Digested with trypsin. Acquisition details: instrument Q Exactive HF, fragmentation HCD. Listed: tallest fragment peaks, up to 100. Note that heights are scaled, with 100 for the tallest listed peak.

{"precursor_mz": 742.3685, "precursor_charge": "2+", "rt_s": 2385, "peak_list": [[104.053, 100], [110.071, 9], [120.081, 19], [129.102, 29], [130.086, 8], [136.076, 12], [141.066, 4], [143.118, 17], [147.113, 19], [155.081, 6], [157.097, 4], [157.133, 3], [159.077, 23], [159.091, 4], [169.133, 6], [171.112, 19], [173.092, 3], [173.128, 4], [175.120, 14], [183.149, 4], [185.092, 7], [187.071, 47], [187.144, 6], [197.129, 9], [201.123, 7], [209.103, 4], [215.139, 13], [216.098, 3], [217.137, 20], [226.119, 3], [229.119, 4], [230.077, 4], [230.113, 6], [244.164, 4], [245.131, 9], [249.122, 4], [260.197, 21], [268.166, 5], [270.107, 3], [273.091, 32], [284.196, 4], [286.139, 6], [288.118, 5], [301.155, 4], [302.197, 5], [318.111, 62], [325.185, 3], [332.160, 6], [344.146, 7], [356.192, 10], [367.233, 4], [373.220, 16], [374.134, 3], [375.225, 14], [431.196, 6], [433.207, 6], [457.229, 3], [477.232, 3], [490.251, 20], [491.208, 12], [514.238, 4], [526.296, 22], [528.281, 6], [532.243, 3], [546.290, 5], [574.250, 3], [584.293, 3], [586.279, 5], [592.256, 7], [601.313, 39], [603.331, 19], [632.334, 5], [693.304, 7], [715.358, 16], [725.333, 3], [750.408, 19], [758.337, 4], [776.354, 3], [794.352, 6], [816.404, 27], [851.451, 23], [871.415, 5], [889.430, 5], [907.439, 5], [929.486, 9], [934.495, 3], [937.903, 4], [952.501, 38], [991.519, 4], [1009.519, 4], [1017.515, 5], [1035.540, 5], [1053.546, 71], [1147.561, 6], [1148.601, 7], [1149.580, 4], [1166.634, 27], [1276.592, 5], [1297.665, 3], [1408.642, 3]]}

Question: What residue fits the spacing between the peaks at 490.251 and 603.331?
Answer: Gap 113.080: leucine or isoleucine (L/I), residue mass 113.084.

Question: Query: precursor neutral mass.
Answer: By the relation M = (m/z − 1.00728) × 2, M is 1482.722 Da.

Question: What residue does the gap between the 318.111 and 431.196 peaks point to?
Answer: The gap amounts to 113.085; the matching residue is leucine or isoleucine (L/I) at residue mass 113.084.

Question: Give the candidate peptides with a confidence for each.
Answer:
1) DAMLTTTFLDDIK (0.99)

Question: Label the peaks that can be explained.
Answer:
* 104.053 = immonium M
* 120.081 = immonium F
* 129.102 = y1-H2O
* 130.086 = y1-NH3
* 147.113 = y1
* 159.077 = a2
* 187.071 = b2
* 187.144 = internal-LT-CO
* 197.129 = internal-LT-H2O
* 201.123 = internal-LD-CO
* 215.139 = internal-LT
* 217.137 = internal-ML-CO
* 229.119 = internal-LD
* 245.131 = internal-ML
* 249.122 = internal-TF
* 260.197 = y2
* 318.111 = b3
* 344.146 = internal-LDD
* 375.225 = y3
* 431.196 = b4
* 457.229 = internal-LDDI
* 477.232 = internal-TFLD
* 490.251 = y4
* 514.238 = b5-H2O
* 532.243 = b5
* 603.331 = y5
* 750.408 = y6
* 851.451 = y7
* 934.495 = y8-H2O
* 952.501 = y8
* 1035.540 = y9-H2O
* 1053.546 = y9
* 1166.634 = y10
* 1297.665 = y11

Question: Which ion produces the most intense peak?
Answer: The signal at m/z 104.053 is annotated immonium M: the immonium ion of methionine.

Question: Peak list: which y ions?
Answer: y1, y2, y3, y4, y5, y6, y7, y8, y9, y10 and y11.